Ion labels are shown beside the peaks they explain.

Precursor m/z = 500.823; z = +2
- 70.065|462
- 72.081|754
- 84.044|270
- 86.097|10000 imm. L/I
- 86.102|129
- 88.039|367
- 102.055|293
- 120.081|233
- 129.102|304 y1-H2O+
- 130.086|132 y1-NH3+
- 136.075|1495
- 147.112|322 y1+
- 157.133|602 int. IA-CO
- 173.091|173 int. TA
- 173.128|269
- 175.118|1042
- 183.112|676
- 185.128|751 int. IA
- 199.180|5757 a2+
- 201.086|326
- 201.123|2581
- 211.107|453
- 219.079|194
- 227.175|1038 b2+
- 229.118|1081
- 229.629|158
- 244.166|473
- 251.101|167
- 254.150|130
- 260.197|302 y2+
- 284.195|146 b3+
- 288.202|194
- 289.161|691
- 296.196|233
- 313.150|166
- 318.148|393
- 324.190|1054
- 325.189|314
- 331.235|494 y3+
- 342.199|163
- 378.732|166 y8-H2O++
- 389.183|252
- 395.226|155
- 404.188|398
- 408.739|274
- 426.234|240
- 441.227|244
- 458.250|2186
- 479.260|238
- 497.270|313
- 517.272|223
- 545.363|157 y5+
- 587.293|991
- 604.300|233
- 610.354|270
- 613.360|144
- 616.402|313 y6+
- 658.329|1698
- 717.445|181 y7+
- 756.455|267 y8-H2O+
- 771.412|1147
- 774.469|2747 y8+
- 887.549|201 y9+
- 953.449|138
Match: LIGTATIALK
Est. probability: 99%
Lower-ranked matches: none close
Formula: C46H85N11O13
Monoisotopic mass: 999.6328 Da
Matched intensity: 50%
Bond coverage: 8 of 9
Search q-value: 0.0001
Protein match: Myoferlin (MYOF, F1N3I4)
Stretches of unproven order: T6-I7
Further peaks fit a co-eluting peptide: EVLAEPWR, 2+, precursor 500.27. Ions: y1+ 175.118, b2+ 229.118, b3+ 342.199, y3+ 458.250, y4+ 587.293, y5+ 658.329, y6+ 771.412

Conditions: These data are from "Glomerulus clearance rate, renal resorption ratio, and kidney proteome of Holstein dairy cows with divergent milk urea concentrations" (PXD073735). Organism: Bos taurus. Conditions of this sample: strain: German Holstein; material: kidney cortex and medulla; medium: total mixed ration, 15% crude protein. Proteins were cut into peptides with trypsin. Instrument | Q Exactive HF.